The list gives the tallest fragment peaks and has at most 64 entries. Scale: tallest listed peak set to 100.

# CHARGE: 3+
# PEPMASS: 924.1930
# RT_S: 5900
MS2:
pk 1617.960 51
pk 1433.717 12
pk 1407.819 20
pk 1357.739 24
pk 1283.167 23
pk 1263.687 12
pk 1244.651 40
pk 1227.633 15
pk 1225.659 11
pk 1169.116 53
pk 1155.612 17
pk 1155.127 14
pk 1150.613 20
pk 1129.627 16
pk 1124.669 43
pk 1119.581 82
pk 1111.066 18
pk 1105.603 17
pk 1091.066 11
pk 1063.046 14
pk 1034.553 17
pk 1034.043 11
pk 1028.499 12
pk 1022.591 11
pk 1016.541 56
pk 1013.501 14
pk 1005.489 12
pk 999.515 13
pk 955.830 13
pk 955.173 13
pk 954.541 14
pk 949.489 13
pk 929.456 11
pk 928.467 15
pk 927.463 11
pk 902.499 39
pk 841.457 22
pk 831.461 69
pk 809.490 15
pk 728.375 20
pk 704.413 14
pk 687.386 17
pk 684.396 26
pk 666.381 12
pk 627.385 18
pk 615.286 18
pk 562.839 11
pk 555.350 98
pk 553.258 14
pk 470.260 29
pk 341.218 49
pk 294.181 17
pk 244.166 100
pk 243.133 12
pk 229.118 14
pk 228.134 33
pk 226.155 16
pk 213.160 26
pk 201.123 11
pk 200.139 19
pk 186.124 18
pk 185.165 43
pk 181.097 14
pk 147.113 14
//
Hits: {"NLLEISGPETVPLPSVPSISLPSKPAK": "fairly high"}
PTMs: none; Chemical formula: C126H212N30O39; Error: +1.6 ppm; Explained intensity: 22%; Bonds covered: 9 of 26; From protein: CHMP4B protein (CHMP4B, Q08E32); Location: 179-205; Observed mass: 2769.557 Da
Marked peaks: 147.113: y1, 200.139: a2, 201.123: y2-NH3, 228.134: b2, 341.218: b3, 470.260: b4, 562.839: y11 2+, 627.385: y6, 704.413: y14 2+, 809.490: y16 2+, 1022.591: y20 2+, 1124.669: y11, 1407.819: y14, 1617.960: y16
Further peaks fit a co-eluting peptide: LVQFQAPHLAGPHLGLESGNGGGVIDLNAFEPTLPK (4+, m/z 924.24): 213.160: b2, 244.166: y2, 555.350: y5, 684.396: y6, 687.386: b6, 831.461: y7, 902.499: y8, 1016.541: y9, 1129.627: y10, 1244.651: y11, 1357.739: y12

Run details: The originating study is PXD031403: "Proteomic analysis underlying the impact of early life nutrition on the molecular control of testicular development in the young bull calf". organism=Bos taurus. Conditions of this sample: material: testes parenchyma. Digestion was done with trypsin. Instrument = Q Exactive; fragmentation = HCD.